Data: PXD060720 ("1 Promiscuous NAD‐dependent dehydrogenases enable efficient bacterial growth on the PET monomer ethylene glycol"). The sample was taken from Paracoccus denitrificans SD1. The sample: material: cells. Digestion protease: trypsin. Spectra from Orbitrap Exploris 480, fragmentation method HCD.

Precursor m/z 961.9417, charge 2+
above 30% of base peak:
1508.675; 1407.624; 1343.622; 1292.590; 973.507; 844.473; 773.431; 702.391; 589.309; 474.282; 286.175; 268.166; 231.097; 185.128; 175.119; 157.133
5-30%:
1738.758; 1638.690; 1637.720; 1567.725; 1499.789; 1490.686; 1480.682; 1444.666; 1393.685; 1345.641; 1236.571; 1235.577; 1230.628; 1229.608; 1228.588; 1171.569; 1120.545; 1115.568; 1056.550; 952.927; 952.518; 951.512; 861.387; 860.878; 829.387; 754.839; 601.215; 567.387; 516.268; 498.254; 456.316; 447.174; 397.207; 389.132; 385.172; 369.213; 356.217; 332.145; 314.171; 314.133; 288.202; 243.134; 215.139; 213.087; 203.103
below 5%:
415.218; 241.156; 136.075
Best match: ALTETN(deam)GDM(ox)EAAIDWLR
Certainty: 99%
PTMs: deamidation on N6 and oxidation on M9; Error: -2.0 ppm; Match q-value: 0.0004; Source protein: Elongation factor Ts (tsf, A1B8E8); Organism: Paracoccus denitrificans
Assignments: a2+ = 157.133; y1+ = 175.119; b2+ = 185.128; internal-TE-CO = 203.103; internal-TE-H2O = 213.087; internal-LT = 215.139; internal-TE = 231.097; b3-H2O+ = 268.166; b3+ = 286.175; y2+ = 288.202; internal-TET-H2O = 314.133; internal-TET = 332.145; internal-TN(deam)GD = 389.132; b4-H2O+ = 397.207; b4+ = 415.218; internal-TETN(deam) = 447.174; y3+ = 474.282; b5-H2O+ = 498.254; b5+ = 516.268; y4+ = 589.309; y5+ = 702.391; y13++ = 754.839; y6+ = 773.431; y7+ = 844.473; y15-H2O++ = 860.878; y15-H2O++ 13C = 861.387; parent-H2O++ = 952.927; y8+ = 973.507; y9-CH4SO+ = 1056.550; y9+ = 1120.545; y10-CH4SO+ = 1171.569; y11-CH4SO+ = 1228.588; y10+ = 1235.577; y11+ = 1292.590; y12-CH4SO+ = 1343.622; y12+ = 1407.624; y13-CH4SO+ = 1444.666; y13+ = 1508.675; y14+ = 1637.720; y15+ = 1738.758